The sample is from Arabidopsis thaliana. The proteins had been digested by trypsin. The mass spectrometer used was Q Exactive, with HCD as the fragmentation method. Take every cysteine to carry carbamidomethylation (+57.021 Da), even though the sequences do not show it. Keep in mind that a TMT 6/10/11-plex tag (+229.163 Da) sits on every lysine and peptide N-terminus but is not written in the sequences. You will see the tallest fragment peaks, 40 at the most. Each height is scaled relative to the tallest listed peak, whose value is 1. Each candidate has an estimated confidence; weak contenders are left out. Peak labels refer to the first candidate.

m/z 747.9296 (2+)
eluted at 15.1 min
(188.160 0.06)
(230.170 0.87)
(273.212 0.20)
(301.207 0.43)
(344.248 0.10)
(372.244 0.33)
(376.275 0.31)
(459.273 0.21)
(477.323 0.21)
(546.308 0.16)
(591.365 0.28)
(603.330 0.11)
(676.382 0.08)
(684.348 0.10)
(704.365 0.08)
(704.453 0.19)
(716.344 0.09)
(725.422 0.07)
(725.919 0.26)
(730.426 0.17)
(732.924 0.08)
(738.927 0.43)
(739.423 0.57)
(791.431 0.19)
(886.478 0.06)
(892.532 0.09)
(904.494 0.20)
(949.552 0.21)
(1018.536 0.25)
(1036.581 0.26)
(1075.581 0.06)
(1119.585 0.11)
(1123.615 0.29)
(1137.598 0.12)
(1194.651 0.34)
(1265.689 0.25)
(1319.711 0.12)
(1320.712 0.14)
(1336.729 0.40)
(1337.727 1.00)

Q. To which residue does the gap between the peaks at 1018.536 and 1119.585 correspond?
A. Spacing 101.049 -> threonine (T), residue mass 101.048.

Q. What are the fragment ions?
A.
* 376.275 = y1 +K
* 477.323 = y2 +T
* 591.365 = y3 +N
* 704.453 = y4 +L
* 892.532 = y6 +TS
* 949.552 = y7 +G
* 1036.581 = y8 +S
* 1123.615 = y9 +S
* 1194.651 = y10 +A
* 301.207 = b1 +A
* 372.244 = b2 +A
* 459.273 = b3 +S
* 546.308 = b4 +S
* 603.330 = b5 +G
* 904.494 = b8 +TSL
* 1018.536 = b9 +N
* 1119.585 = b10 +T
* 886.478 = b8-H2O
* 273.212 = a1
* 344.248 = a2
* 738.927 = p-H2O^2
* 739.423 = p-NH3^2
* 230.170 = intact tag

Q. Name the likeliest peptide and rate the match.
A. AASSGTSLNTK
Assignment confidence: confident
Other candidates: -